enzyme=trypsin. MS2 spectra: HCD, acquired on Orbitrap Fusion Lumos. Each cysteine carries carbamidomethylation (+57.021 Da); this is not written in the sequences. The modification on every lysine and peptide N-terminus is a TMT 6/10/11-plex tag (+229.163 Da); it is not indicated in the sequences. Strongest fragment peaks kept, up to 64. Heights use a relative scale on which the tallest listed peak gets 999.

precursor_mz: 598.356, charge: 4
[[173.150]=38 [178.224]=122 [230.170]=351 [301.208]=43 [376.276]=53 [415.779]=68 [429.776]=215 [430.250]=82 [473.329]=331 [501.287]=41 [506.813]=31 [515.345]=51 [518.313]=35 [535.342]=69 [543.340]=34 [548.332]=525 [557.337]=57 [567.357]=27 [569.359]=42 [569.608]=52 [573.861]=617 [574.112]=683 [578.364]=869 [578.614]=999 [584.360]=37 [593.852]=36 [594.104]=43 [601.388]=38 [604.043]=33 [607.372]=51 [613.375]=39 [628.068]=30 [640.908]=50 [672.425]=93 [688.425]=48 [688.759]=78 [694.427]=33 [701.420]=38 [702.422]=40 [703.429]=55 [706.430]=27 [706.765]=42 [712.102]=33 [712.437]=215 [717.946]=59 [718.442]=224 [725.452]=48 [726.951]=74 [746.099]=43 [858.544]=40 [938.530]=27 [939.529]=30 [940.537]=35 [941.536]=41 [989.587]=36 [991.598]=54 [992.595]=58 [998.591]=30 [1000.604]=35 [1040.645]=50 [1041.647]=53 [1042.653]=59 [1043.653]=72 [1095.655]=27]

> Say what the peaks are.
376.276 is y1 +K, 473.329 is y2 +P, 601.388 is y3 +Q, 672.425 is y4 +A, 515.345 is y5²⁺ +K, 301.208 is b1 +A, 430.250 is b2 +E, 501.287 is b3 +A, 858.544 is b4 +K, 429.776 is b4²⁺, 506.813 is b6²⁺ +PG, 584.360 is y3-NH3, 640.908 is y8-H3PO4²⁺, 717.946 is y10-H3PO4²⁺, 1095.655 is b7-H3PO4, 548.332 is b7-H3PO4²⁺, 573.861 is prec-H3PO4⁴⁺, 593.852 is prec-H2O⁴⁺, 594.104 is prec-NH3⁴⁺, 725.452 is PAKAQ internal, 230.170 is cleaved tag, 574.112 is prec-H3PO4⁴⁺ 13C

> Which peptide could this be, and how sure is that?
{"AEAKPGT[Phospho]PAKAQPK": "99%"}

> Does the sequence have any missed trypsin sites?
n = 1; after K10.